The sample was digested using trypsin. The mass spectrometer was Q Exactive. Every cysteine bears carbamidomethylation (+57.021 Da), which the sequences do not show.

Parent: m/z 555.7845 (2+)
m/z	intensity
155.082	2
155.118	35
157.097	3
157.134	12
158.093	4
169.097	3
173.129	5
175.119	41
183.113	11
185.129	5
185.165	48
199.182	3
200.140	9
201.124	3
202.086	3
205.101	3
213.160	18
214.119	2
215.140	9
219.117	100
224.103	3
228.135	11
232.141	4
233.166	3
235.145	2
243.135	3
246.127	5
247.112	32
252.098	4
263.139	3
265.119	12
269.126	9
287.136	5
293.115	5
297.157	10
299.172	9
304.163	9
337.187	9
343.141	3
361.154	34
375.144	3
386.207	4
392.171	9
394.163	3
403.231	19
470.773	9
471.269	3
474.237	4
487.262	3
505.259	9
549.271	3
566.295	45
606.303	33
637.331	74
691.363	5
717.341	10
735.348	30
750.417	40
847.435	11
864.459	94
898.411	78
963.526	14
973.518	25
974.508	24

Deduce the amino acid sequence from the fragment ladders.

A precursor at m/z 555.7845 with charge 2+ means a neutral mass of 1109.554 Da.

For the y series, read from the C-terminus and start from water plus a proton (19.018):
y1 175.119: +156.101 = R
y2 304.163: +129.044 = E
y3 403.231: +99.068 = V
y4 566.295: +163.064 = Y
y5 637.331: +71.036 = A
y6 750.417: +113.086 = L/I
y7 864.459: +114.042 = N
y8 963.526: +99.067 = V
Mass difference, last y ion to MH+: 147.04 = M(+15.99)

Start at 1.007 (a proton) and follow the b series from the N-terminus:
b2 247.112: +246.105 = maybe M(+15.99) + V; order not shown
b3 361.154: +114.042 = N
b4 474.237: +113.083 = L/I

Calculated mass 1109.554 Da; matched peptide M[Oxidation]VNLAYVER. The mass differences alone cannot distinguish L from I.

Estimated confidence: near certain
Ion assignments: 175.119 (y1), 304.163 (y2), 403.231 (y3), 566.295 (y4), 637.331 (y5), 750.417 (y6), 864.459 (y7), 963.526 (y8), 247.112 (b2), 361.154 (b3), 474.237 (b4), 158.093 (y1-NH3), 287.136 (y2-NH3), 386.207 (y3-NH3), 549.271 (y4-NH3), 847.435 (y7-NH3), 183.113 (b2-CH4SO), 297.157 (b3-CH4SO), 343.141 (b3-H2O), 219.117 (a2), 157.134 (LA-CO internal), 185.129 (LA internal), 200.140 (NL-CO internal), 214.119 (VN internal), 228.135 (NL internal), 235.145 (YV-CO internal), 263.139 (YV internal), 299.172 (NLA internal)
Likely also present: LVYETLCGR/2 at m/z 555.78, with 213.160 (b2), 232.141 (y2), 392.171 (y3), 505.259 (y4), 606.303 (y5), 735.348 (y6), 898.411 (y7)